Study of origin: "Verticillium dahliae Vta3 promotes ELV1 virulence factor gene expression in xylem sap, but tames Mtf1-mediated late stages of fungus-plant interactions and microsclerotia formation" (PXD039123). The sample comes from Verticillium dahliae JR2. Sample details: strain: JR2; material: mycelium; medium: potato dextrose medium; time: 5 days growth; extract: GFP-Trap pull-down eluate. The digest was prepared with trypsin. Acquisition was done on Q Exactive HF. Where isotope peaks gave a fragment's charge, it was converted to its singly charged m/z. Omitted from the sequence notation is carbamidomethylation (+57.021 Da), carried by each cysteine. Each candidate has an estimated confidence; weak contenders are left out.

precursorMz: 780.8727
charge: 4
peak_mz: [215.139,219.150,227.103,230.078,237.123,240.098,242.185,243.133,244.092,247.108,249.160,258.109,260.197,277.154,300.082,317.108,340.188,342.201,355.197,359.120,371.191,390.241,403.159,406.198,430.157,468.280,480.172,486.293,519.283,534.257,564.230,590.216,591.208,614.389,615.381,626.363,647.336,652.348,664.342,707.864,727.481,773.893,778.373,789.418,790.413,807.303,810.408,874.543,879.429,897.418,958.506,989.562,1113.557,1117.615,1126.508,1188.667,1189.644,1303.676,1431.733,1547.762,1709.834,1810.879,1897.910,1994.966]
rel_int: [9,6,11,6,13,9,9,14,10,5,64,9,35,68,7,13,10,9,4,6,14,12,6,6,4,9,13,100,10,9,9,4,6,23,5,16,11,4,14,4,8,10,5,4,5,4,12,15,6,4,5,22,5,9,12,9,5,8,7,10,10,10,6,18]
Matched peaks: 260.197 (y2); 486.293 (y4); 614.389 (y5); 727.481 (y6); 874.543 (y7); 989.562 (y8); 1117.615 (y9); 1188.667 (y10); 1303.676 (y11); 652.348 (y11++); 1431.733 (y12); 773.893 (y13++); 1709.834 (y14); 1810.879 (y15); 1897.910 (y16); 1994.966 (y17); 277.154 (b2); 390.241 (b3); 519.283 (b4); 647.336 (b5); 810.408 (b6); 897.418 (b7); 1126.508 (b9); 242.185 (y2-H2O); 468.280 (y4-H2O); 707.864 (y12-NH3++); 879.429 (b7-H2O); 249.160 (a2); 215.139 (internal-IE-CO); 227.103 (internal-PE); 230.078 (internal-ND); 240.098 (internal-EQ-H2O); 243.133 (internal-IE); 244.092 (internal-DQ); 258.109 (internal-EQ); 317.108 (internal-SND); 340.188 (internal-PEI); 355.197 (internal-KPE); 359.120 (internal-DQD); 371.191 (internal-IEQ); 406.198 (internal-YIE); 430.157 (internal-DQDA); 480.172 (internal-YSND); 534.257 (internal-YIEQ); 564.230 (internal-PSTYD)
Putative peptide: LYIEQYSNDPSTYDQDAQDFLKPEIK
Estimated probability: 99%
Also possible: -
PTMs: none
Calculated monoisotopic mass: 3119.4611 Da
Error: +0.2 ppm
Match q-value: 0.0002
Protein: Phosphoglucomutase (BJF96_g7742, A0A2J8FEV0)
Protein positions: 507-532
Protein's organism: Verticillium dahliae
Stretches of unproven order: L1-Y2, N8-D9, P23-E24, I25-K26